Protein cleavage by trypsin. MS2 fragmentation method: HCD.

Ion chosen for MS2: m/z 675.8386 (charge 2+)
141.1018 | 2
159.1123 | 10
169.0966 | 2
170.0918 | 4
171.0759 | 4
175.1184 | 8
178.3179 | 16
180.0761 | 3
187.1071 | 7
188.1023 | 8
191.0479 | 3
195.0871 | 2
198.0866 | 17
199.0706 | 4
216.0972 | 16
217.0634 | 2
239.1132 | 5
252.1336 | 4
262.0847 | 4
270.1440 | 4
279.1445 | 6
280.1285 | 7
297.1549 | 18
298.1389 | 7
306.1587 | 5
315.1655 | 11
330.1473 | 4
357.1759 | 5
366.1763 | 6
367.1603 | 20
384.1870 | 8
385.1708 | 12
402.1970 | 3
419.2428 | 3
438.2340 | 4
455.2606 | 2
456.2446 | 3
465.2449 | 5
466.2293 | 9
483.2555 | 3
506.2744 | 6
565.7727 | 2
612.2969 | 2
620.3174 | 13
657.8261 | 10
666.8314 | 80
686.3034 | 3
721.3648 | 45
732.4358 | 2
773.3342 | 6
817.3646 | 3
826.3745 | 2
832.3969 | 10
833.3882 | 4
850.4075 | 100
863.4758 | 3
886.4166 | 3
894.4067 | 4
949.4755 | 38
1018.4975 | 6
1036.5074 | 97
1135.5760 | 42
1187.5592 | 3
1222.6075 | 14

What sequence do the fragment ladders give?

Since the precursor at m/z 675.8386 has charge 2+, its neutral mass is 1349.663 Da.

y series, C-terminal residue first, counted from water plus a proton (19.018):
y1 175.1184: +156.1006 = R
y2 306.1587: +131.0403 = M
y3 419.2428: +113.0841 = L/I
y4 506.2744: +87.0316 = S
y5 620.3174: +114.0430 = N
y6 721.3648: +101.0474 = T
y7 850.4075: +129.0427 = E
y8 949.4755: +99.0680 = V
y9 1036.5074: +87.0319 = S
y10 1135.5760: +99.0686 = V
y11 1222.6075: +87.0315 = S
Subtract the last y ion from the whole peptide (MH+): 128.06 = Q

The b-ion series, read from the N-terminus, with a start of 1.007 (one proton):
b2 216.0972: +215.0899 = a gap that could be N + T, or Q + S
b3 315.1655: +99.0683 = V
b4 402.1970: +87.0315 = S

Matched peptide: QSVSVETNSLMR. Calculated mass: 1349.661 Da. The mass differences alone cannot distinguish L from I.

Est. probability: 0.99
Matched peaks: y1 = 175.1184 | y2 = 306.1587 | y3 = 419.2428 | y4 = 506.2744 | y5 = 620.3174 | y6 = 721.3648 | y7 = 850.4075 | y8 = 949.4755 | y9 = 1036.5074 | y10 = 1135.5760 | y11 = 1222.6075 | b2 = 216.0972 | b3 = 315.1655 | b4 = 402.1970 | y7-18 = 832.3969 | y7-17 = 833.3882 | y9-18 = 1018.4975 | b2-18 = 198.0866 | b2-17 = 199.0706 | b3-18 = 297.1549 | b3-17 = 298.1389 | b4-18 = 384.1870 | b4-17 = 385.1708 | b5-18 = 483.2555 | b6-18 = 612.2969 | a2 = 188.1023 | parent-18^2+ = 666.8314 | SV-28 internal = 159.1123 | SV-18 internal = 169.0966 | SV internal = 187.1071